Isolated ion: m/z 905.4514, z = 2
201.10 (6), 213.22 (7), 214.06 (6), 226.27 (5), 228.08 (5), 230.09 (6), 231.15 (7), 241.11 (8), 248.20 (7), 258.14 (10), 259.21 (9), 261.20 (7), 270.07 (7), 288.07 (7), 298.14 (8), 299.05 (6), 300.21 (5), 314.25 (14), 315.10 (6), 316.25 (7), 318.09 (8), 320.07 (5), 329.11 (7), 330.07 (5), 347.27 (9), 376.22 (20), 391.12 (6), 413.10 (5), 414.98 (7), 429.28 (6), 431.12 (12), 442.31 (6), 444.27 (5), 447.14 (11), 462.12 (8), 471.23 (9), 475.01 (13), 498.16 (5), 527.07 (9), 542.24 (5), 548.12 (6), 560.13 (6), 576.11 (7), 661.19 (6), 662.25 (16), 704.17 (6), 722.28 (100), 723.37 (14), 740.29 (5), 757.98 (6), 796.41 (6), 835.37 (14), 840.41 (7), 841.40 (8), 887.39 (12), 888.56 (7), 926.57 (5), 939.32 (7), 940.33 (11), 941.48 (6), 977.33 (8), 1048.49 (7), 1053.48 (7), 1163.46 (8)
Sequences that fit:
#1 LAEEGFDAAAIPYDVTK, very high
Mods: none | Molecular formula: C82H124N18O28 | Error: +2.8 ppm | Backbone bonds with an ion: 9 of 16 | Protein: Uncharacterized oxidoreductase YxjF (yxjF, P42317) | Species: Bacillus subtilis | Precursor neutral mass: 1808.888 Da | Residues the ladder does not order: L1-E3, E4-F6, P12-Y13, T16-K17
Fragment annotation: y6+ (722.28), y6+ M+1 (723.37), b3+ (314.25), y7+ (835.37), y3+ (347.27), y9+ (977.33), y11+ (1163.46), y4+ (462.12), y3-H2O+ (329.11), y2-NH3+ (231.15), y2+ (248.20), y10+ (1048.49), y2-H2O+ (230.09)

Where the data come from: Sample source (organism): Bacillus subtilis subsp. subtilis NCIB 3610 = ATCC 6051 = DSM 10. Experimental condition: strain: NCIB 3610; material: pellicle biofilm cells; time: 28 h. Digestion of the proteins employed trypsin. Peptide fragmentation: HCD. Fragments were measured at unit resolution, so match them within 0.5 m/z.